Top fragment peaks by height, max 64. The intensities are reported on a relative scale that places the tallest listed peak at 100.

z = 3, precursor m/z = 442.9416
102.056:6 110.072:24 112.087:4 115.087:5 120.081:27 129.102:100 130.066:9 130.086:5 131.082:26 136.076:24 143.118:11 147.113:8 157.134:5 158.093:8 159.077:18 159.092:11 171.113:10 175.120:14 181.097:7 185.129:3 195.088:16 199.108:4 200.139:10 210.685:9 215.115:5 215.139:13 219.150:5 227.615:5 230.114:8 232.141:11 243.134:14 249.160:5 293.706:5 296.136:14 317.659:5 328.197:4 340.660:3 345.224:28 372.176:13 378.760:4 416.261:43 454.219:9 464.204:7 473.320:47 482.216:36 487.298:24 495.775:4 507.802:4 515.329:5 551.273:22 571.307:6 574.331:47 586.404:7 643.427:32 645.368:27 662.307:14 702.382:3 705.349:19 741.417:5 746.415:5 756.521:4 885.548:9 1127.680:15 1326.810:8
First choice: AKLEELGLGLRK (99%)
Mods: none; Chemical formula: C59H107N17O17; Mass error: -0.1 ppm; Intensity explained: 30%; Cleavages seen: 8 of 11; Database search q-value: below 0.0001; Protein: DNA-directed RNA polymerase subunit alpha (rpoA, P20429); Taxon: Bacillus subtilis; Neutral mass: 1325.803 Da; Stretches of unproven order: A1-K2, G9-R11
Peak annotations: E immonium at 102.06 | R-NH3 immonium at 112.09 | y1-H2O at 129.10 | y1-NH3 at 130.09 | y1 at 147.11 | b2 at 200.14 | y5^2+ at 293.71 | y7^2+ at 378.76 | y4 at 473.32 | y9^2+ at 507.80 | b5 at 571.31 | y5 at 586.40 | y6 at 643.43 | b7 at 741.42 | y8 at 885.55 | y10 at 1127.68 | p at 1326.81

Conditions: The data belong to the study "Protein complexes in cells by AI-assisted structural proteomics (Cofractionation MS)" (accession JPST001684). This one is from Bacillus subtilis subsp. subtilis str. 168. Experimental condition: strain: 168. The proteins underwent trypsin digestion. Source instrument: Q Exactive.